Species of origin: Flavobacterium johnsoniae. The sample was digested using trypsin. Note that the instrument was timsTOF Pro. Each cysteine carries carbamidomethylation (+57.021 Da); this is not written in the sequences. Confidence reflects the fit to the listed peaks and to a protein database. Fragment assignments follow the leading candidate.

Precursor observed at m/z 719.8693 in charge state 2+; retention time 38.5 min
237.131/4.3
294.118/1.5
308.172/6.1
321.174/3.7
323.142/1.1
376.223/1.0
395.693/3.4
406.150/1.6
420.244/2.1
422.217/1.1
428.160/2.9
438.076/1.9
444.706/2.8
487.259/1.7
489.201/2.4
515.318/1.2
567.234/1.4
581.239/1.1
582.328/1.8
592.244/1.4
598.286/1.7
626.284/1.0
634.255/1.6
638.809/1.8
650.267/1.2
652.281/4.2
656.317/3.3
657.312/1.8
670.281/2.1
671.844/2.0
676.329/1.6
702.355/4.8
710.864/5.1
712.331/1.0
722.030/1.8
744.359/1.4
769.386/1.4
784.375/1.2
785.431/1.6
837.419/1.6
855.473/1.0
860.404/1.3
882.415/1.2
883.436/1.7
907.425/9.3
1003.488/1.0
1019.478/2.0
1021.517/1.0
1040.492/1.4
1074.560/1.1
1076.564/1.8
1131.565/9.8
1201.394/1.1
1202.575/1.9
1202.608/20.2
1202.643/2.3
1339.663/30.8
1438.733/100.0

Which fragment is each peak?
321.17,y3
420.24,y4
1074.56,y10
1131.57,y11
1202.61,y12
1339.66,y13
237.13,b2
308.17,b3
422.22,b5
656.32,b7
1019.48,b10
515.32,y5-H2O
837.42,y8-NH3
444.71,b9-H2O++
710.86,prec-H2O++
1438.73,prec
376.22,int(YLV)

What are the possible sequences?
VHAGGYASYLVSSK
Confidence in the match: 0.99

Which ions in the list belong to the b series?
b2, b3, b5, b7 and b10.